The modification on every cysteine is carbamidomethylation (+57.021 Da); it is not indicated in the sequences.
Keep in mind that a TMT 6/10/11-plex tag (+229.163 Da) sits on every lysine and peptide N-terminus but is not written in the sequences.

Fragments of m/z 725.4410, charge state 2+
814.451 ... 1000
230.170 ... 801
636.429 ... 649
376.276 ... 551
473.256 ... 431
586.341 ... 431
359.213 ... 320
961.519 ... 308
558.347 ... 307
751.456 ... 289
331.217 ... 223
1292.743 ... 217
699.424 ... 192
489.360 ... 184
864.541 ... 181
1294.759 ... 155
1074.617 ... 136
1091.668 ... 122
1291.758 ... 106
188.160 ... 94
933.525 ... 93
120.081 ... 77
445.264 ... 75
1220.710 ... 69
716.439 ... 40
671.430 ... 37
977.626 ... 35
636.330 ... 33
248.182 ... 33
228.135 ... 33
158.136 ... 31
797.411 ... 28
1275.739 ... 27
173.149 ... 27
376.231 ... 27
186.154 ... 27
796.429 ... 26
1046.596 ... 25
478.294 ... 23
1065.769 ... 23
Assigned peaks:
376.276	y1 +K
489.360	y2 +I
636.429	y3 +F
751.456	y4 +D
376.231	y4++
864.541	y5 +L
977.626	y6 +L
1091.668	y7 +N
359.213	b1 +E
473.256	b2 +N
586.341	b3 +L
699.424	b4 +L
814.451	b5 +D
961.519	b6 +F
331.217	a1
445.264	a2
558.347	a3
671.430	a4
933.525	a6
716.439	parent-H2O++
228.135	int. NL
120.081	F immonium
230.170	intact tag
Call: ENLLDFIK (confidence 99%)
Monoisotopic mass: 1448.8645 Da
Precursor error: +2.1 ppm
Bonds covered: 7 of 7
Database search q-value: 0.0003
Measured neutral mass: 1448.867 Da

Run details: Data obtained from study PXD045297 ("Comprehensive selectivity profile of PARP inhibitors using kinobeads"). Origin (species): Homo sapiens. Sample details: material: lysate mix of HEK293, K-562, HepG2 cells and placenta; method: kinobeads pull-down, TMT labelled. Cleaved with trypsin.